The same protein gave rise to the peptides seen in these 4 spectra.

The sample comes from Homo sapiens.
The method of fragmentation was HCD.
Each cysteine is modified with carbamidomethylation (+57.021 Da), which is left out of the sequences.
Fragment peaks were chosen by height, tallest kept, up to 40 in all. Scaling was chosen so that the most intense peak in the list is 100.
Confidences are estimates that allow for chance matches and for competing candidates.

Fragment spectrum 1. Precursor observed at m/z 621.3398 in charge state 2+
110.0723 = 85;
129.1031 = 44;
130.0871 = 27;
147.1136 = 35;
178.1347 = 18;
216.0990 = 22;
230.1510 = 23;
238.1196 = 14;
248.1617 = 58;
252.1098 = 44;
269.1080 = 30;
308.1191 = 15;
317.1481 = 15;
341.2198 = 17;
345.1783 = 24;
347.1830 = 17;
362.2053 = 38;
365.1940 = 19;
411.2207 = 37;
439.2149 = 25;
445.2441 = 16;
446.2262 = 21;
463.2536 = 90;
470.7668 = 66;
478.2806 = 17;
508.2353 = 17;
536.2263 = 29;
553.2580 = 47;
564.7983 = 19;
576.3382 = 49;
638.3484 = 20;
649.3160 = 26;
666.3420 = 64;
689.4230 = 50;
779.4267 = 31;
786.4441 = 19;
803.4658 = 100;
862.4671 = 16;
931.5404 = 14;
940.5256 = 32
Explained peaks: immonium H at 110.0723, y1-H2O at 129.1031, y1-NH3 at 130.0871, y1 at 147.1136, int(TN) at 216.0990, y2-H2O at 230.1510, y2 at 248.1617, int(HN) at 252.1098, int(MH) at 269.1080, int(TNT) at 317.1481, int(NLI) at 341.2198, y3-NH3 at 345.1783, y3 at 362.2053, int(HNL) at 365.1940, a4 at 411.2207, b4 at 439.2149, y4-H2O at 445.2441, y4-NH3 at 446.2262, y4 at 463.2536, y8^2+ at 470.7668, int(HNLI) at 478.2806, b5-NH3 at 536.2263, b5 at 553.2580, y10^2+ at 564.7983, y5 at 576.3382, a6 at 638.3484, b6-NH3 at 649.3160, b6 at 666.3420, y6 at 689.4230, b7 at 779.4267, y7-NH3 at 786.4441, y7 at 803.4658, b8-H2O at 862.4671, y8 at 940.5256
Possible peptides:
#1 LGMHNLITNTK - 99%

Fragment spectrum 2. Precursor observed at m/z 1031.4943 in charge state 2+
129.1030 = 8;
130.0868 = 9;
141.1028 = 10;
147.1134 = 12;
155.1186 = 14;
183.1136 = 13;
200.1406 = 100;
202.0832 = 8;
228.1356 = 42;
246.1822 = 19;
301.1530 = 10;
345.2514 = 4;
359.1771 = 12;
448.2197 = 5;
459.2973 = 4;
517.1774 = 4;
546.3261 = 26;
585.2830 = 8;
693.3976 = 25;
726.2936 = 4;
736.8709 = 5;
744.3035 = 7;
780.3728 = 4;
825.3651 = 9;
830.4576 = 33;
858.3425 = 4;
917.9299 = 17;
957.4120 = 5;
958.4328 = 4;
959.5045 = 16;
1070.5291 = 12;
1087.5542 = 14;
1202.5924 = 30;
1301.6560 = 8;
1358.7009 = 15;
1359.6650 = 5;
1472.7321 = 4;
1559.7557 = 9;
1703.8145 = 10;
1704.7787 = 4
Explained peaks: y1-H2O at 129.1030, y1-NH3 at 130.0868, y1 at 147.1134, a2 at 200.1406, int(SN) at 202.0832, b2 at 228.1356, y2 at 246.1822, int(SNV) at 301.1530, y3 at 345.2514, b3 at 359.1771, int(FSNV) at 448.2197, y4 at 459.2973, y5 at 546.3261, y6 at 693.3976, y13^2+ at 736.8709, b8-NH3 at 744.3035, y14^2+ at 780.3728, y7 at 830.4576, y17^2+ at 917.9299, b10-H2O at 957.4120, b18^2+ at 958.4328, y8 at 959.5045, y9-NH3 at 1070.5291, y9 at 1087.5542, y10 at 1202.5924, y11 at 1301.6560, y12 at 1358.7009, y13 at 1472.7321, y14 at 1559.7557, y16 at 1703.8145
Possible peptides:
#1 NIMGSSNGVDQEHFSNVVK - 99%

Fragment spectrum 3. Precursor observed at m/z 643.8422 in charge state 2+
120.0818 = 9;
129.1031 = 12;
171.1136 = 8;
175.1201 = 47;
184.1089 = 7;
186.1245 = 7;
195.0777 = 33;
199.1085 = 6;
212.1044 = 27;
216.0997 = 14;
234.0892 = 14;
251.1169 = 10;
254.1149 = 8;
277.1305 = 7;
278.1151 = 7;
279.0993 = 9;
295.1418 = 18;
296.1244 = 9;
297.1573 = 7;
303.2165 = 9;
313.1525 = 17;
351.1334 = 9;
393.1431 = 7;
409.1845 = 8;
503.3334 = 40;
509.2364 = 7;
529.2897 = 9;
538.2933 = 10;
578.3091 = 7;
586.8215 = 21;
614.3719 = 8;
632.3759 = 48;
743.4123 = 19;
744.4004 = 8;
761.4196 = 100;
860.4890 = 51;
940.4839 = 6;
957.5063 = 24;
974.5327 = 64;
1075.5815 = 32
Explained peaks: int(PT-CO) at 171.1136, y1 at 175.1201, a2 at 184.1089, b2-NH3 at 195.0777, int(PT) at 199.1085, b2 at 212.1044, int(TN) at 216.0997, b3-H2O at 295.1418, b3-NH3 at 296.1244, y2 at 303.2165, b3 at 313.1525, b4-H2O at 409.1845, y4 at 503.3334, b5-NH3 at 509.2364, y9-H2O^2+ at 529.2897, y9^2+ at 538.2933, y10-NH3^2+ at 578.3091, y10^2+ at 586.8215, y5-H2O at 614.3719, y5 at 632.3759, y6-H2O at 743.4123, y6-NH3 at 744.4004, y6 at 761.4196, y7 at 860.4890, y8-NH3 at 957.5063, y8 at 974.5327, y9 at 1075.5815
Possible peptides:
#1 NPTNVEESLKR - 99%

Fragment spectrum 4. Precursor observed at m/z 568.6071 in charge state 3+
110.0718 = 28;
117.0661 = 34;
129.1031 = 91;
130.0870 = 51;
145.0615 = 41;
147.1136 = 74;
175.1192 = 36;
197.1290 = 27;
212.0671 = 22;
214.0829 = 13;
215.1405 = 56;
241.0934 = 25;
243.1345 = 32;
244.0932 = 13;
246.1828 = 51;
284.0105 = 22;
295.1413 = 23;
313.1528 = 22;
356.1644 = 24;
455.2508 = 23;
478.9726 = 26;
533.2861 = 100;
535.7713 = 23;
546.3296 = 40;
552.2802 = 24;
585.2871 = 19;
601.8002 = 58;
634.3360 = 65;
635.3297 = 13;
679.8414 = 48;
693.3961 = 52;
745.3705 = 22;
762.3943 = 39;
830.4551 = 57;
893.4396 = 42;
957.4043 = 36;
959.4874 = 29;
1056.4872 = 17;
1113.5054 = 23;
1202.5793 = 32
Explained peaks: immonium H at 110.0718, a2 at 117.0661, y1-H2O at 129.1031, y1-NH3 at 130.0870, b2 at 145.0615, y1 at 147.1136, b3-H2O at 214.0829, int(DQ) at 244.0932, y2 at 246.1828, y9-NH3^2+ at 535.7713, y5 at 546.3296, y10^2+ at 601.8002, y12^2+ at 679.8414, y6 at 693.3961, y7 at 830.4551, y10 at 1202.5793
Possible peptides:
#1 GSSNGVDQEHFSNVVK - 99%

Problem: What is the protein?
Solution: Tropomodulin-3 (TMOD3, Q9NYL9).

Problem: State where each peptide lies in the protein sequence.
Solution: LGMHNLITNTK (138-148), NIMGSSNGVDQEHFSNVVK (151-169), GSSNGVDQEHFSNVVK (154-169), NPTNVEESLKR (182-192).

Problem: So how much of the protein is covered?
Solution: The protein has 352 residues and they cover 41 of them (12%).